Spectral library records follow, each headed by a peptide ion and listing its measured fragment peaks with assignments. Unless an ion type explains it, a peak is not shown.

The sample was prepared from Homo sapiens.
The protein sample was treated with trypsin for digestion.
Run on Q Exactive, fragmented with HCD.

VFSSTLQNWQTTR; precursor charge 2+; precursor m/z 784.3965
120.081 | 100 "immonium F"; 158.092 | 8 "y1-NH3"; 175.119 | 46 "y1"; 187.144 | 8 "int. TL-CO"; 203.102 | 9 "int. TT"; 207.113 | 7 "int. FS-CO"; 215.139 | 7 "int. TL"; 219.149 | 83 "a2"; 235.107 | 15 "int. FS"; 242.150 | 7 "int. LQ"
247.144 | 39 "b2"; 276.166 | 9 "y2"; 316.165 | 7 "b3-H2O"; 334.175 | 9 "b3"; 377.214 | 21 "y3"; 505.272 | 20 "y4"; 691.352 | 21 "y5"; 805.393 | 35 "y6"; 933.450 | 47 "y7"; 1046.536 | 28 "y8"
1147.581 | 20 "y9"; 1234.610 | 19 "y10"; 1321.647 | 53 "y11"
Probability: 0.99